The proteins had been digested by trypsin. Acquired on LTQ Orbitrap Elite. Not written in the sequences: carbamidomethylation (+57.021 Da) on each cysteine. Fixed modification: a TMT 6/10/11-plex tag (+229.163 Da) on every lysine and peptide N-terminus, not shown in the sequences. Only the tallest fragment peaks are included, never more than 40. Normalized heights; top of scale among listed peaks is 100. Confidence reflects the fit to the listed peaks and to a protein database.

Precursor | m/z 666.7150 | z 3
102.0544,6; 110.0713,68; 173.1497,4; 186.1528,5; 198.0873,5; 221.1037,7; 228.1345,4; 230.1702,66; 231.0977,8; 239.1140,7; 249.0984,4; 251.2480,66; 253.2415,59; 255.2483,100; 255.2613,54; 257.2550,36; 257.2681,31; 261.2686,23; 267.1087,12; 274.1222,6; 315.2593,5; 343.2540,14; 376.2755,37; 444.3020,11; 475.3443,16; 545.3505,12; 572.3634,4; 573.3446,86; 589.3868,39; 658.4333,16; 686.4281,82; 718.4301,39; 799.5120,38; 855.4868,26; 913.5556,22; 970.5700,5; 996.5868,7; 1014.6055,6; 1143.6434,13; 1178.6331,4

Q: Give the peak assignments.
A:
376.2755,y1
475.3443,y2
589.3868,y3
718.4301,y4
855.4868,y5
343.2540,b1
444.3020,b2
573.3446,b3
686.4281,b4
799.5120,b5
913.5556,b6
1014.6055,b7
1143.6434,b8
572.3634,y3-NH3
996.5868,b7-H2O
315.2593,a1
545.3505,a3
658.4333,a4
228.1345,internal IN
231.0977,internal TE
239.1140,internal EH-CO
249.0984,internal EH-H2O
267.1087,internal EH
102.0544,Imm-E
110.0713,Imm-H
230.1702,whole tag

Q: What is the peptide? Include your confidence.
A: LTEIINTEHENVK
Chance of being right: 0.99
Lower-ranked matches: n/a

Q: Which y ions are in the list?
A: y1, y2, y3, y4 and y5.